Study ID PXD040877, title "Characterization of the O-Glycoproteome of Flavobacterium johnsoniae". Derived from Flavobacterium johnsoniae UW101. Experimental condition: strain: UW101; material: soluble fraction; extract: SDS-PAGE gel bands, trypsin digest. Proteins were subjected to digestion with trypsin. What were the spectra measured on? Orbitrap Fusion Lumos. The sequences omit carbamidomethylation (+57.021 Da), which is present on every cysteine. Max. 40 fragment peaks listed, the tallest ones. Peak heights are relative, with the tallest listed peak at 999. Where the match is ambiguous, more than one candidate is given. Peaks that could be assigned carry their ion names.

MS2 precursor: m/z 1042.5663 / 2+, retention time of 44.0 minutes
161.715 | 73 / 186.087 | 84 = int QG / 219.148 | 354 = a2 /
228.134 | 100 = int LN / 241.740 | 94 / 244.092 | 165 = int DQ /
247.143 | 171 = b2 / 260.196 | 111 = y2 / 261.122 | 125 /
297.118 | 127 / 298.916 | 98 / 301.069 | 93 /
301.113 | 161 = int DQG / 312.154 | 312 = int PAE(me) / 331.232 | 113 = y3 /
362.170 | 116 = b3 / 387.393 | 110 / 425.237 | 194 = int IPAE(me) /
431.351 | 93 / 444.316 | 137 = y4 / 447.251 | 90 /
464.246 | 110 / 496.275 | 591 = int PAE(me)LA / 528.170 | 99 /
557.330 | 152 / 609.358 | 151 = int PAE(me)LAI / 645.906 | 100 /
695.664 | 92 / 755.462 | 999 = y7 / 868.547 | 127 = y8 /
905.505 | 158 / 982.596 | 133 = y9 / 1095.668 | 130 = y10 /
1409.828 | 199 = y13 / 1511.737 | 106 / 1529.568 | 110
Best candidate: FVDQGQSLNLNIPAE(me)LAIK (confidence 0.85)
PTMs: methylation on E15 | Monoisotopic mass: 2083.1314 Da | Precursor mass error: -6.4 ppm | Backbone bonds with an ion: 10 of 18 | Organism: Flavobacterium johnsoniae | Order not fixed by the main ion series: F1-V2, Q4-Q6, S7-N9, P13-E15, I18-K19